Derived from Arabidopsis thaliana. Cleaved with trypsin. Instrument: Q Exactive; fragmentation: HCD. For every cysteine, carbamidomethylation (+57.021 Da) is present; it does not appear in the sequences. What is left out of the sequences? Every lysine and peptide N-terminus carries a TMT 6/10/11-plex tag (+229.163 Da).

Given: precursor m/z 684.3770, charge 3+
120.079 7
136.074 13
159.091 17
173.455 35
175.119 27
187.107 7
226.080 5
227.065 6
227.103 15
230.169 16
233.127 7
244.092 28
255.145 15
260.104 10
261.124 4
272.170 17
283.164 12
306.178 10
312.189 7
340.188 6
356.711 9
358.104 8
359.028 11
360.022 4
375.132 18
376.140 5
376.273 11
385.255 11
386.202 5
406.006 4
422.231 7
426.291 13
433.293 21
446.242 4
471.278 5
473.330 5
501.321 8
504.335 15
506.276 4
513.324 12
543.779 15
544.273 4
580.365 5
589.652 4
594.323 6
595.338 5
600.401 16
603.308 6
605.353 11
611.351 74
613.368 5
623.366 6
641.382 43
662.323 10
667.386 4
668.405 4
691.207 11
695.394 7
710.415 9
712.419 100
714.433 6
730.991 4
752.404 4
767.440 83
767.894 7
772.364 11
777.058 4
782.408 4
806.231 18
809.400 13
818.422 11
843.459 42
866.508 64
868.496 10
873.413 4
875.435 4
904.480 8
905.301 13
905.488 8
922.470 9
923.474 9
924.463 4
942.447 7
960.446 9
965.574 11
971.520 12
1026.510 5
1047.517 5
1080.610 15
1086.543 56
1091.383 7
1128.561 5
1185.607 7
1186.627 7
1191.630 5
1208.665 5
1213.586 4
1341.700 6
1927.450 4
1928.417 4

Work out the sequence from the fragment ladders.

The precursor m/z of 684.3770 at charge 3+ translates to a neutral mass of 2050.109 Da.

y series (read from the C-terminus; start 19.018, water plus a proton):
y1 175.119: +156.101 = R
y2 272.170: +97.051 = P
y3 385.255: +113.085 = L/I
y5 611.351: +226.096 = a gap, perhaps E + P
y6 710.415: +99.064 = V
y7 767.440: +57.025 = G
y8 866.508: +99.068 = V
y9 965.574: +99.066 = V
y10 1080.610: +115.036 = D
y11 1208.665: +128.055 = Q
Beyond the last y ion, up to the whole peptide (MH+): 842.45 = residues not identified by this step

Reading from the N-terminal end, the b series starts at a proton (1.007):
b2 426.291: +425.284 = a gap, perhaps P + V, after taking off the terminal +229.16
b3 513.324: +87.033 = S
b4 641.382: +128.058 = Q
b5 712.419: +71.037 = A
b6 843.459: +131.040 = M
b7 971.520: +128.061 = Q
b8 1086.543: +115.023 = D
b9 1185.607: +99.064 = V
b(n) 1341.700: +156.093 = a gap, perhaps R, or G + V

These singly charged ions give only part of the sequence: <gap 425.284>SQAMQDVVGV<gap 226.096>LPR. L is written for L/I.

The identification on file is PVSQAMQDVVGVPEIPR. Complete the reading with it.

425.284 Da is [TMT6plex]-PV, whose residues add up to 425.284.
226.096 Da is PE, whose residues add up to 226.095.
Its calculated mass is 2050.108 Da, and the precursor gives 2050.109.

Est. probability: 0.99
Fragment annotation:
712.419	b5
767.440	y7
611.351	y5
866.508	y8
1086.543	b8
641.382	b4
843.459	b6
244.092	int QD
175.119	y1
375.132	int MQD
272.170	y2
230.169	intact tag
227.103	int PE
1080.610	y10
255.145	y2-NH3
426.291	b2
513.324	b3
971.520	b7
965.574	y9
385.255	y3
260.104	int MQ
306.178	y5^2+
710.415	y6
695.394	b5-NH3
187.107	int VS
1185.607	b9
623.366	b4-H2O
340.188	int PEI
594.323	y5-NH3
1341.700	b11
386.202	int VSQA
1208.665	y11
1191.630	y11-NH3